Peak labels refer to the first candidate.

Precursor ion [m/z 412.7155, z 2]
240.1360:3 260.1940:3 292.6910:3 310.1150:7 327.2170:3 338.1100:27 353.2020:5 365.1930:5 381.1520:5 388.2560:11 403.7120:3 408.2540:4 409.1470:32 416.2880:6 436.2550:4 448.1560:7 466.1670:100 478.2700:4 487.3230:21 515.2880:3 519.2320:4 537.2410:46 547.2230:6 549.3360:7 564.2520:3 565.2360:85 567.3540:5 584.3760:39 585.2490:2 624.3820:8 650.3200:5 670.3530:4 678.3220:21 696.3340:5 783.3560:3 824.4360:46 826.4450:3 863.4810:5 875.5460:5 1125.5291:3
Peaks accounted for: 260.1940: y2, 416.2880: y4, 487.3230: y5, 624.3820: y6, 338.1100: b3, 409.1470: b4, 466.1670: b5, 565.2360: b6, 678.3220: b7, 448.1560: b5-H2O, 547.2230: b6-H2O, 310.1150: a3, 381.1520: a4, 537.2410: a6, 403.7120: precursor-H2O++, 365.1930: internal-HAGV
Possible identities:
* [Formyl]-GDHAGVLK: 80%

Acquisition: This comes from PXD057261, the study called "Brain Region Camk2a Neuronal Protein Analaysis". The sample was sourced from Mus musculus. Sample conditions: extract: BONCAT-labelled protein enrichment (DBCO beads). Cleavage enzyme: trypsin. These spectra were measured on timsTOF Pro.